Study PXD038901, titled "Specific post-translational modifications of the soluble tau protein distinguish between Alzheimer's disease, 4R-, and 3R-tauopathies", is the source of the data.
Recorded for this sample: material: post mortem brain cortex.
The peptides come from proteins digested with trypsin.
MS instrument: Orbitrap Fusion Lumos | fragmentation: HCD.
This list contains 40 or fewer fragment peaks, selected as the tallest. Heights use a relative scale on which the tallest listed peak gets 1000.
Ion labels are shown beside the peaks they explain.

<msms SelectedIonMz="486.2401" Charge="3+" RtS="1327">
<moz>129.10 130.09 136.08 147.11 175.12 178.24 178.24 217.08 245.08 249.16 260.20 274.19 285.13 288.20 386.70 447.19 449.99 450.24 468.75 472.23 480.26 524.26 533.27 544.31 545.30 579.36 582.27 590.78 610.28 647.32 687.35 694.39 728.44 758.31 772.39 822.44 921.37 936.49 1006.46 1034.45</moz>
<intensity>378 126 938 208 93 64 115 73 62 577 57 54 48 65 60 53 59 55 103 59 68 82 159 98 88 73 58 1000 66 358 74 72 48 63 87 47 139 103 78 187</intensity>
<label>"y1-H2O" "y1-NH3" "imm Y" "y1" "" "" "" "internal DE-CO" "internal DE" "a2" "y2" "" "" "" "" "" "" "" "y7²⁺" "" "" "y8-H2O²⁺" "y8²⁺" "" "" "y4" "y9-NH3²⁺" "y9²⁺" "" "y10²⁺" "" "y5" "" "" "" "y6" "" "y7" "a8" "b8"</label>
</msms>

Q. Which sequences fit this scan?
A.
1. YIDENQDRYIK | 99%

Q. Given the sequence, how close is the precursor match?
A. The m/z should be 486.2404 in theory, so the error is -0.6 ppm.